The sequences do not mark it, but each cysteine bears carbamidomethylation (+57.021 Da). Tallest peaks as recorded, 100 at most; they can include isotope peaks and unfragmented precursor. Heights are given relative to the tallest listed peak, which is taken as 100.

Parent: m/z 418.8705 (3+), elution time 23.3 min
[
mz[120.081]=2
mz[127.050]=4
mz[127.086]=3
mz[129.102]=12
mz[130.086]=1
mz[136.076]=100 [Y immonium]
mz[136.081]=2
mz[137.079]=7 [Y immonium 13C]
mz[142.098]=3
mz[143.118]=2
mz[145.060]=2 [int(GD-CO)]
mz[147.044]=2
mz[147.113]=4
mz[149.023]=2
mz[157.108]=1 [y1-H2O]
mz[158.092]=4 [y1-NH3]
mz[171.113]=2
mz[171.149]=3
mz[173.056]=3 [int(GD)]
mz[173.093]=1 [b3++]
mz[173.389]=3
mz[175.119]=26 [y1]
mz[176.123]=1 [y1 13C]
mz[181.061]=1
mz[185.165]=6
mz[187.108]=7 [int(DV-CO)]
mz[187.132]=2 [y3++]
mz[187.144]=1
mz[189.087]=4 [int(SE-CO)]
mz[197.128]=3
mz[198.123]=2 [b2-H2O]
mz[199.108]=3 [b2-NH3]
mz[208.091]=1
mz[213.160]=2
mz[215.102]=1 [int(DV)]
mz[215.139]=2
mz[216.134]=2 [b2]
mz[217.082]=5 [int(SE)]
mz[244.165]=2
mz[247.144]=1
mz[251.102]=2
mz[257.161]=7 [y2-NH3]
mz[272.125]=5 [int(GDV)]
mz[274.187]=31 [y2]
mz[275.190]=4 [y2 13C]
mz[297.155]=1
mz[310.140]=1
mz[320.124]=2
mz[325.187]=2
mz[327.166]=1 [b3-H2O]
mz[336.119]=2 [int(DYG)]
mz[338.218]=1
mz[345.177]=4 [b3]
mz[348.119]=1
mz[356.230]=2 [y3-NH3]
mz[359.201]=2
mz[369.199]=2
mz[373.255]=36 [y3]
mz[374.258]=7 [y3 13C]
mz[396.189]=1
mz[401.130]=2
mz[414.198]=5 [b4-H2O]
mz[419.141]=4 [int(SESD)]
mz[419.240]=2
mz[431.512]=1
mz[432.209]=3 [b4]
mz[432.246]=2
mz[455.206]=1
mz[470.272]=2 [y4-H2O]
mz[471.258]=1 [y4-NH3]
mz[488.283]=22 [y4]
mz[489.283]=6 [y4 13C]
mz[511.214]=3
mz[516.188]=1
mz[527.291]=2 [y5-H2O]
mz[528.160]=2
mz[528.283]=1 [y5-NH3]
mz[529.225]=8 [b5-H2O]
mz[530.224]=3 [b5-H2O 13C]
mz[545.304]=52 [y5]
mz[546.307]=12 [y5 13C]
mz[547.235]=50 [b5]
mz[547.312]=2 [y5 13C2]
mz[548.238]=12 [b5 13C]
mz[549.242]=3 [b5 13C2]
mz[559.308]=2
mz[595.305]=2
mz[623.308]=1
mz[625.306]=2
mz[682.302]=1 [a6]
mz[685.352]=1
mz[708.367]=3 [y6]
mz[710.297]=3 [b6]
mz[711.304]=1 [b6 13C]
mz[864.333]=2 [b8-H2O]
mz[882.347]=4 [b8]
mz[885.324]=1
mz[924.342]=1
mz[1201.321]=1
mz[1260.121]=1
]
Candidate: KSESDYGDVVR (99%)
Modified residues: none | Mass error: +0.7 ppm | Intensity explained: 82% | Backbone bonds with an ion: 9 of 10 | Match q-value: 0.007 | Observed mass: 1253.590 Da

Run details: Recorded for this sample: organism: human gut microbiota; material: fecal microbes (stool). The enzyme used for digestion was trypsin. Recorded with HCD fragmentation (instrument: Orbitrap Fusion).